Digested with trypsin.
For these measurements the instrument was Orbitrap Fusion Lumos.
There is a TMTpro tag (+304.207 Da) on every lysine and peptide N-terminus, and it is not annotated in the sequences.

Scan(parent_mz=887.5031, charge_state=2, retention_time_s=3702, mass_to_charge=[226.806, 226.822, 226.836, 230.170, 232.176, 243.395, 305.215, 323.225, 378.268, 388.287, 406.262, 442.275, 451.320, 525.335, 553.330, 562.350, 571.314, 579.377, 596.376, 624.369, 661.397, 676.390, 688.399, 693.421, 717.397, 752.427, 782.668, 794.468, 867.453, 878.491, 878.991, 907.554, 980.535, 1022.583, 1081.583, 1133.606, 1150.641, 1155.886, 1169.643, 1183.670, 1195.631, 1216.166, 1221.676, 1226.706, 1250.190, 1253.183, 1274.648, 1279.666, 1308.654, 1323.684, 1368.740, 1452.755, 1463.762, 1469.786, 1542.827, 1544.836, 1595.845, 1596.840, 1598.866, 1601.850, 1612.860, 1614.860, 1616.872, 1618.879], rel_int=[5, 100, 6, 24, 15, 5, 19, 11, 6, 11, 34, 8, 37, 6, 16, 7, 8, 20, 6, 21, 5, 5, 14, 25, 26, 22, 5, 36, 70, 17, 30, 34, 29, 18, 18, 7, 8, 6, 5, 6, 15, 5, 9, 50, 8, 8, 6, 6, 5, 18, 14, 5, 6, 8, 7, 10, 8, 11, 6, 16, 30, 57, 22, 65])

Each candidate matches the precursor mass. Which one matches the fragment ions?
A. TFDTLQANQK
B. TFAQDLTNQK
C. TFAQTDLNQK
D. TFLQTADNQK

B fits best. The b and y ion matches total 10 for A, 18 for B, 14 for C and 12 for D.

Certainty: 99%
Ion assignments:
305.215	cleaved tag
378.268	a1
406.262	b1
451.320	y1
525.335	a2
553.330	b2
562.350	y2-NH3
579.377	y2
596.376	a3
624.369	b3
676.390	y3-NH3
693.421	y3
752.427	b4
794.468	y4
867.453	b5
878.491	p-H2O^2
878.991	p-NH3^2
907.554	y5
980.535	b6
1022.583	y6
1081.583	b7
1133.606	y7-NH3
1150.641	y7
1195.631	b8
1221.676	y8
1323.684	b9
1368.740	y9